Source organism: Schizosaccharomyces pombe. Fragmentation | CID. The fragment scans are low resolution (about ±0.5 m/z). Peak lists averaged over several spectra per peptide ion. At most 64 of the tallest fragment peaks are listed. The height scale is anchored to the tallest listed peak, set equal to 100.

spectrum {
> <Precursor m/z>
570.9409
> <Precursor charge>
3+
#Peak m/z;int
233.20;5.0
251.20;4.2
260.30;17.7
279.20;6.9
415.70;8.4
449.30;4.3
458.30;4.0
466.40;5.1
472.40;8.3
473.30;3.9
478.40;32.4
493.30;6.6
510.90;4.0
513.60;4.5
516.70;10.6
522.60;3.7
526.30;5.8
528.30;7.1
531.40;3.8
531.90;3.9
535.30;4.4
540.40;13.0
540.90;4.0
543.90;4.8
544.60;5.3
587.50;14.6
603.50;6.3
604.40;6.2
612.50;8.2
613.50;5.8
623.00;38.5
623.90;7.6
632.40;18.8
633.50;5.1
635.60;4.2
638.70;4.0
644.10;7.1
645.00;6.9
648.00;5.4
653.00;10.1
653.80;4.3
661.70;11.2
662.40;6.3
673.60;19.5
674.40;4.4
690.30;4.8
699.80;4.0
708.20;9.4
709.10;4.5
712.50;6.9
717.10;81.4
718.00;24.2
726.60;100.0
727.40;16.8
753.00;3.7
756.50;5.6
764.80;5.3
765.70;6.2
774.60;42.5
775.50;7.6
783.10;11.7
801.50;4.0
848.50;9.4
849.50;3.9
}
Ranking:
1. YDSTHGRFDGSVEIK: 0.99
Molecular formula: C74H111N21O26 | Calculated monoisotopic mass: 1709.8009 Da | Explained intensity: 59% | From protein: Glyceraldehyde-3-phosphate dehydrogenase 1 (tdh1, P78958) | Residues: 49-63
Peaks accounted for: 260.30 -> y2, 632.40 -> y6, 623.00 -> y11^2, 415.70 -> y11^3, 673.60 -> y12^2, 717.10 -> y13^2, 478.40 -> y13^3, 774.60 -> y14^2, 279.20 -> b2, 540.40 -> b9^2, 612.50 -> b11^2, 661.70 -> b12^2, 726.60 -> b13^2, 783.10 -> b14^2, 653.00 -> b12-H2O^2, 251.20 -> a2, 633.50 -> y6 iso1